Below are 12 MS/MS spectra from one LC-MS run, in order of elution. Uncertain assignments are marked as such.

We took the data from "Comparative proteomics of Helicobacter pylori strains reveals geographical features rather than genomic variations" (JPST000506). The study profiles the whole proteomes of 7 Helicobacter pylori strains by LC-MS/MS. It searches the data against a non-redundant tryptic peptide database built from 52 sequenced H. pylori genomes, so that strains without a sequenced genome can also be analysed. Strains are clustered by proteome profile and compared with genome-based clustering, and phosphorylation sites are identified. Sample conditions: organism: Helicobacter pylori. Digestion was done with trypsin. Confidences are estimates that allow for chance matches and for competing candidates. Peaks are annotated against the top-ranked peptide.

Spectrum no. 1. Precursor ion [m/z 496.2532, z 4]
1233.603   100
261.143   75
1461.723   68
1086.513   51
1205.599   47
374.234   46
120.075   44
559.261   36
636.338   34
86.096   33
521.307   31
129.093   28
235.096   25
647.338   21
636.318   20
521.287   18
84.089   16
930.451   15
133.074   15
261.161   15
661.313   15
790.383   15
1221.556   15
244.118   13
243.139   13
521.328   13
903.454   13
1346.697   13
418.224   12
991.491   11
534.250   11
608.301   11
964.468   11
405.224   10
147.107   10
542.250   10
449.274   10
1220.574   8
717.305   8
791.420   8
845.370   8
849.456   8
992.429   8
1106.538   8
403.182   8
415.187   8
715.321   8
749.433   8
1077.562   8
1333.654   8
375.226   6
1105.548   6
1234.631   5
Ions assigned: 374.23 y3 +INK, 521.31 y4 +F, 261.16 y4++, 636.34 y5 +D, 749.43 y6 +L, 559.26 b5, 1233.60 b10, 1346.70 b11 +L, 1461.72 b12 +D, 647.34 y10-NH3++, 542.25 b5-NH3, 608.30 b10-H2O++, 86.10 immonium L/I
Peptide call: KLDSDLEREFLDFINK (confidence 90%)
Modified residues: none | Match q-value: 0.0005

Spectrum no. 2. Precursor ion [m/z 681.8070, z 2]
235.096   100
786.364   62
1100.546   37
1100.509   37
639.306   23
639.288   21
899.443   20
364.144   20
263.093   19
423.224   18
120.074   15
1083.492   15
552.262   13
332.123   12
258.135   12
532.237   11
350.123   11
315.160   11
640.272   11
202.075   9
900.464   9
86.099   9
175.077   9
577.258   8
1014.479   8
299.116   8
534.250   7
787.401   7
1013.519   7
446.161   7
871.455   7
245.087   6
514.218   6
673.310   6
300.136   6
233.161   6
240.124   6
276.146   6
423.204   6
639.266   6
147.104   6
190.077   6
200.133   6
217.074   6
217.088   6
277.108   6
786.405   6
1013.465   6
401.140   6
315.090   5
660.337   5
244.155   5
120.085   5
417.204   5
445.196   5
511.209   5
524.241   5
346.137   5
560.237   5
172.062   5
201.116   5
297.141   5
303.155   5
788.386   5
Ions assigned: 423.22 y3 +FEK, 552.26 y4 +E, 639.31 y5 +S, 786.36 y6 +F, 899.44 y7 +L, 1100.51 y9 +SN, 577.26 b5, 534.25 y4-H2O, 1083.49 y9-NH3, 245.09 b2-H2O, 332.12 b3-H2O, 446.16 b4-H2O, 560.24 b5-NH3, 673.31 precursor-NH3++, 86.10 immonium L/I
Peptide call: DFSNLFSEFEK (confidence 99%)
Modified residues: none | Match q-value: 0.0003 | From protein: Putative peroxiredoxin bcp (B0X64_10115, A0A4Y4XCE0)

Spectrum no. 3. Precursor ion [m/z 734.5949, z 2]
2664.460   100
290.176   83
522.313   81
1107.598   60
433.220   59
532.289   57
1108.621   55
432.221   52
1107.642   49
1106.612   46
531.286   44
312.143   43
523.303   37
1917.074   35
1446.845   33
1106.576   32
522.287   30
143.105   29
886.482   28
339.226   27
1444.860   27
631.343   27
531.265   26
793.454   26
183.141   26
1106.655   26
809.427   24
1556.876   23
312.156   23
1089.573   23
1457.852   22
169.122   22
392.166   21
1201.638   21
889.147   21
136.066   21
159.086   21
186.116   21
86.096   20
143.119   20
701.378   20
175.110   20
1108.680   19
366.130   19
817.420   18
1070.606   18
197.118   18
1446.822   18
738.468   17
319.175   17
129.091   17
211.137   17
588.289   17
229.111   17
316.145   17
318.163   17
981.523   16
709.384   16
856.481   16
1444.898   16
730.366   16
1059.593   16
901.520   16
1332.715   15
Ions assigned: none made
Peptide call: unknown

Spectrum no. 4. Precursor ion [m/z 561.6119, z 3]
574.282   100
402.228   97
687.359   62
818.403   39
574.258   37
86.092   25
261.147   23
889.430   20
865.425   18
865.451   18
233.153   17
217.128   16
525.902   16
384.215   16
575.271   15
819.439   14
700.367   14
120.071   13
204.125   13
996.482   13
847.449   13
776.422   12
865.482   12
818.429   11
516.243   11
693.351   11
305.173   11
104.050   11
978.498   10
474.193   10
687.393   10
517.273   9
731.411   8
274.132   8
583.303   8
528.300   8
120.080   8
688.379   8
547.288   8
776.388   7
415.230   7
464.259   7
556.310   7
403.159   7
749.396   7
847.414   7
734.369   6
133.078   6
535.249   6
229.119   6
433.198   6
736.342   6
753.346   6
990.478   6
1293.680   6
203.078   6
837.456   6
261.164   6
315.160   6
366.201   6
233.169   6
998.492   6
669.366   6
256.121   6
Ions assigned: 305.17 y3 +TGK, 402.23 y4 +P, 574.28 y6 +GD, 687.36 y7 +I, 818.40 y8 +M, 889.43 y9 +A, 990.48 y10 +T, 261.16 b2 +FL, 693.35 b6, 865.45 b8 +TA, 996.48 b9 +M, 384.22 y4-H2O, 669.37 y7-H2O, 776.39 b7-H2O, 847.45 b8-H2O, 233.17 a2, 104.05 immonium M, 120.08 immonium F
Peptide call: FLIGDFTAMIGDPTGK (confidence 90%)
Modified residues: none | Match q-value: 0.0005 | From protein: Tyrosine--tRNA ligase (tyrS, P56417)

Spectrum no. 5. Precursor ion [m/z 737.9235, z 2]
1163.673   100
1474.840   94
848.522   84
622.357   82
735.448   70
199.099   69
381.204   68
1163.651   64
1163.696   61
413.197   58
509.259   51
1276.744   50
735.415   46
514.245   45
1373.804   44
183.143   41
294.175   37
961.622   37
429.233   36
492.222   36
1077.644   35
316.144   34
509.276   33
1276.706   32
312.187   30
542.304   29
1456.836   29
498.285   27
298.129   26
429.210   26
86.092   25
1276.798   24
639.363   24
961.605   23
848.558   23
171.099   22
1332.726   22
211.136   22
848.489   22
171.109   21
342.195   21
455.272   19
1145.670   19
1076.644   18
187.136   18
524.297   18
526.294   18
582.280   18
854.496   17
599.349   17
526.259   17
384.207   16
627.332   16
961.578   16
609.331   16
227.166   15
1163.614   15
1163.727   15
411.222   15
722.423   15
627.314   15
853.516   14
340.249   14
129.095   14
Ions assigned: 509.28 y4, 622.36 y5 +L, 735.45 y6 +L, 848.52 y7 +L, 961.61 y8 +I, 1076.64 y9 +D, 1163.67 y10 +S, 1276.74 y11 +L, 1373.80 y12 +P, 312.19 b3 +TPL, 514.25 b5 +SD, 627.33 b6 +I, 853.52 b8 +LL, 1145.67 y10-H2O, 609.33 b6-H2O, 429.23 LSDI internal
Peptide call: TPLSDILLLQSFK (confidence 50%) / TPLSDLLLLQSFK (confidence 50%)
The I/L forms fit the peaks equally well.

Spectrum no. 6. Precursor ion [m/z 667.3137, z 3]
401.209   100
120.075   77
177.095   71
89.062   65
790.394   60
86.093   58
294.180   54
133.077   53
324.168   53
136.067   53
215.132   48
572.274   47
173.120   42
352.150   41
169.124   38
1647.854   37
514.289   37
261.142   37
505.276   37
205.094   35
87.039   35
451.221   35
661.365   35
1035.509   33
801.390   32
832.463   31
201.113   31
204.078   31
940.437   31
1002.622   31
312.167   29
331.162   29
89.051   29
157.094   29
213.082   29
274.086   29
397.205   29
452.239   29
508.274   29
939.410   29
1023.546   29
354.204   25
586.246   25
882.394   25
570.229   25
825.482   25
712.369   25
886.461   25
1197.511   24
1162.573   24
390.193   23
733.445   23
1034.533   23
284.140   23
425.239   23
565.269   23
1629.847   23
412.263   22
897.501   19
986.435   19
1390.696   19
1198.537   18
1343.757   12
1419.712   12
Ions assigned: 401.21 y3 +EPR, 201.11 y3++, 514.29 y4 +I, 661.37 y5 +F, 570.23 b11++, 86.09 immonium L/I
Peptide call: SSDGDLSHQDPSLFIEPR (confidence 40%)

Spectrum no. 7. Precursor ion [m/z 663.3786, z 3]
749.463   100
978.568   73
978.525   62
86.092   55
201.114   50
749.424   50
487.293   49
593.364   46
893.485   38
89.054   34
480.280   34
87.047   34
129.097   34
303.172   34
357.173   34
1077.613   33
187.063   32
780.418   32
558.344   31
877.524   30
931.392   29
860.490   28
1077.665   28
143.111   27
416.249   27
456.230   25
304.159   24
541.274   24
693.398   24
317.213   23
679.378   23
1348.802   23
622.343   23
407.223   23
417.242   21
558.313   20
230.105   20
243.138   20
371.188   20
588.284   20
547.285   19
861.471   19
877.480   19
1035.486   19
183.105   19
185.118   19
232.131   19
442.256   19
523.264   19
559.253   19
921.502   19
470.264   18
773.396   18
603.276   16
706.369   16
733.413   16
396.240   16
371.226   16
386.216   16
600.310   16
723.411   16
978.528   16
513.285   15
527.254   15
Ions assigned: 317.21 y3 +GLK, 480.28 y4 +Y, 593.36 y5 +I, 749.46 y7 +GV, 877.52 y8 +Q, 978.57 y9 +T, 1077.61 y10 +V, 1348.80 y13 +GTL, 357.17 b4, 470.26 b5 +L, 232.13 y4-NH3++, 860.49 y8-NH3, 679.38 b8-H2O, 780.42 b9-H2O
Peptide call: GLGELAVGTLVTQGVIYGLK (confidence 50%) / GLGELAVGTLVTQGVIYGIK (confidence 50%)
The I/L forms fit the peaks equally well.

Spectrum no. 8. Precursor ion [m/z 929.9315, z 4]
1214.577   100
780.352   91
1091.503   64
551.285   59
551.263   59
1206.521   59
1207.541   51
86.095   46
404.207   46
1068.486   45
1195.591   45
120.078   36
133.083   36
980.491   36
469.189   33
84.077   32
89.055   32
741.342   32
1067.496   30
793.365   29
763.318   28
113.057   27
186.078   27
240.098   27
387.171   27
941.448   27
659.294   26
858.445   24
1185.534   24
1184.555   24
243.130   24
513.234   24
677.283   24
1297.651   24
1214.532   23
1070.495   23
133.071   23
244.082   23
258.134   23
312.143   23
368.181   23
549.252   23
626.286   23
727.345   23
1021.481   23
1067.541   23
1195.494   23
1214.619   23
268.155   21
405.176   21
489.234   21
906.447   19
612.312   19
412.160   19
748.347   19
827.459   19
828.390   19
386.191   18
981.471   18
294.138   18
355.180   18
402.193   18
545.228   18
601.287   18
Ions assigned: 404.21 y3 +QEK, 551.29 y4 +F, 780.35 y6 +ND, 1067.50 y9 +SSL, 1214.58 y10 +F, 659.29 b6, 1091.50 b10, 1206.52 b11 +D, 763.32 y6-NH3, 941.45 y16-H2O++, 1070.50 y18-NH3++, 513.23 b5-NH3, 405.18 FQE internal, 741.34 PKEQEE internal, 86.10 immonium L/I, 120.08 immonium F
Peptide call: NATDKEGDFIDPKEQEESLENIFSSLNDFQEK (confidence 90%)
Modified residues: none | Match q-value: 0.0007

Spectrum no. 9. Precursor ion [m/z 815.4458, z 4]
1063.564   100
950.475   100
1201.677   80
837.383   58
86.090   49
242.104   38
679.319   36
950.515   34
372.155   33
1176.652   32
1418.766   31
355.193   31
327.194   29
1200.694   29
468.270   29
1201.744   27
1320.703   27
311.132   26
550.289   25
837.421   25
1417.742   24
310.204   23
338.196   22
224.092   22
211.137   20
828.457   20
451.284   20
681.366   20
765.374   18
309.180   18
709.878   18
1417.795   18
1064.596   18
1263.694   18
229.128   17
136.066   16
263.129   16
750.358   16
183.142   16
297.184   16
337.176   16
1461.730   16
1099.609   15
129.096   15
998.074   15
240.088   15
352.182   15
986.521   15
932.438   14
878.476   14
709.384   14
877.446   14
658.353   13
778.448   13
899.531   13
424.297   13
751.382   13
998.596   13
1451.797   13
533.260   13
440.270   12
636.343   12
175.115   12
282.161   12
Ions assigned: 877.45 y8, 1200.69 y11 +PII, 451.28 b4
Peptide call: (-17.03)-QILIQEALGSNDPIVYAHLPIILDETSGKK (confidence 60%)

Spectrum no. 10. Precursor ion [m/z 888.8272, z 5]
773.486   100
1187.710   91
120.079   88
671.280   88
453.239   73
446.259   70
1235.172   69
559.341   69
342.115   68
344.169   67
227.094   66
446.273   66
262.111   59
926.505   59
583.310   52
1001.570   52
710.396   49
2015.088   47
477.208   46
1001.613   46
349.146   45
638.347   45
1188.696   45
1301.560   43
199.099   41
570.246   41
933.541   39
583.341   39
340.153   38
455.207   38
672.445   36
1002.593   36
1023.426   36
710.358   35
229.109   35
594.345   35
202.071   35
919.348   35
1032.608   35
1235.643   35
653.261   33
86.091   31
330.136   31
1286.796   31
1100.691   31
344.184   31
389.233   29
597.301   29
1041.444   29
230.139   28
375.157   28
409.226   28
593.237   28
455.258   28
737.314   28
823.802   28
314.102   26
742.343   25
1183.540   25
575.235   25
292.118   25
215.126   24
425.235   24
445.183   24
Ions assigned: 446.27 y4, 672.45 y6 +LL, 773.49 y7 +T, 1001.61 y9 +LD, 1187.71 y11 +SV, 594.35 y11++, 477.21 b4, 1301.56 b12, 215.13 y4-NH3++, 1023.43 b10-NH3, 120.08 immonium F
Peptide call: FSQNSQGFSGFNFSNFAHEDLDM(+15.99)TTTLNVSVLDTLLGNKK (confidence 60%)

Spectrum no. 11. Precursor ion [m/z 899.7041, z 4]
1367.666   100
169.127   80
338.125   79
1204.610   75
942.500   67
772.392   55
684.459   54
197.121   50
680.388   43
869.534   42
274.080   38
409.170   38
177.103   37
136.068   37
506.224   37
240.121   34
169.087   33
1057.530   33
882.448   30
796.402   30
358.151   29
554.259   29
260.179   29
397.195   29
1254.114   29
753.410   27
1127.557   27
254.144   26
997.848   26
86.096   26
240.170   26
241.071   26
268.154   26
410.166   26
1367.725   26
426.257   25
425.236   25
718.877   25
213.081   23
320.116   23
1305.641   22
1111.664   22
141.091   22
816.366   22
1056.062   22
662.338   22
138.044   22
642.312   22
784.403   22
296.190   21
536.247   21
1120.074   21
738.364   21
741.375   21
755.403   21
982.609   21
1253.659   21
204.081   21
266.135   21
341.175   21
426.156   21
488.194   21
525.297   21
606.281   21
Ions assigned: 680.39 y5, 942.50 y7 +FD, 1057.53 y8 +D, 1204.61 y9 +F, 1367.67 y10 +Y, 784.40 y12++ +SI, 1120.07 y19++, 1253.66 y22++ +PAV, 997.85 y26+++, 409.17 b4, 506.22 b5 +P, 816.37 b8-NH3, 86.10 immonium L/I
Peptide call: (-17.03)-QEPAPVVEEKPAVESGTIIASIYFDFDKYEIK (confidence 90%)
Modified residues: cyclisation to pyroglutamate on the N-terminus | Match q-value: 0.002

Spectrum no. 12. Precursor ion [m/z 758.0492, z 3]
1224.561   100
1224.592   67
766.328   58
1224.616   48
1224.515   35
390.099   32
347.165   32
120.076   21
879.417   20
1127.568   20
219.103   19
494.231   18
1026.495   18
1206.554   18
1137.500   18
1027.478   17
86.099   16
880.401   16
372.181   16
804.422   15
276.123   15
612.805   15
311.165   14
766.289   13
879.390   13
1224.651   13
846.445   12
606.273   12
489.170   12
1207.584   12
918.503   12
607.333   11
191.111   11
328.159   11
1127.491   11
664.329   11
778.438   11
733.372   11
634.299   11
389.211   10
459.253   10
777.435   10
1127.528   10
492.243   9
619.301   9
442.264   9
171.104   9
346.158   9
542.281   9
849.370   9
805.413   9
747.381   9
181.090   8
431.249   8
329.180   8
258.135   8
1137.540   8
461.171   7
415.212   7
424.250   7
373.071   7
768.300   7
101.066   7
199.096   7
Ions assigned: 492.24 y4, 766.33 y6 +C(+57.02)N, 879.42 y7 +I, 1026.50 y8 +F, 1127.53 y9 +T, 1224.56 y10 +P, 612.81 y10++, 347.17 b3 +AFQ, 494.23 b4 +F, 607.33 b5 +L, 777.44 b7 +GL, 1206.55 y10-H2O, 846.45 b8-H2O, 86.10 immonium L/I
Peptide call: AFQFLGLSALPTFIC(+57.02)NDVMK (confidence 90%)
Modified residues: carbamidomethylation on C15 | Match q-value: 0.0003